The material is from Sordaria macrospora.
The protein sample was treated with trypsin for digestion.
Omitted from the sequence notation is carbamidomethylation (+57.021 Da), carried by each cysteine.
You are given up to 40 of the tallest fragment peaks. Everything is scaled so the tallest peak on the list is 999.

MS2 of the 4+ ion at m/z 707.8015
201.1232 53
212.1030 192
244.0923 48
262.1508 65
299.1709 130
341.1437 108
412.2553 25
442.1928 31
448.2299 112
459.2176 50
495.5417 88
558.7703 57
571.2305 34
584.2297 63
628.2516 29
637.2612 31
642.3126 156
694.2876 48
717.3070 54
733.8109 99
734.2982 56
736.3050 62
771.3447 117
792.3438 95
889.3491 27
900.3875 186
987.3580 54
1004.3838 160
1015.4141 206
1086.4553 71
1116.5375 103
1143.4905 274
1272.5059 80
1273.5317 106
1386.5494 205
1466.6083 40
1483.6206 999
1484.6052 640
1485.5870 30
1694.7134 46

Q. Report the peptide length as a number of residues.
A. 26 residues.

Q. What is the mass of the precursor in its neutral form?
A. Applying (m/z − 1.00728) × 4 yields 2827.177 Da.

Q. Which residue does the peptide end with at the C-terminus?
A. Arginine, i.e. R.

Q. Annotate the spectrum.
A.
  1483.6206 y_13
  1143.4905 y_10
  1015.4141 y_8
  1386.5494 y_12
  212.1030 b_3-H2O
  900.3875 y_7
  1004.3838 b_10
  642.3126 y_5
  771.3447 y_6
  448.2299 y_3
  341.1437 b_4-H2O
  733.8109 y_13-NH3^2+
  1272.5059 y_11
  1086.4553 y_9
  262.1508 y_2
  584.2297 internal PNEGAD
  987.3580 b_10-NH3
  244.0923 internal EN
  1694.7134 y_15-NH3
  1466.6083 y_13-NH3
  571.2305 b_6-H2O
  442.1928 b_5-H2O
  628.2516 y_11-NH3^2+
  889.3491 b_9

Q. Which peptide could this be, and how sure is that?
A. SAAETENADDIEVPNEGADEEGHWSR (prob. 99%)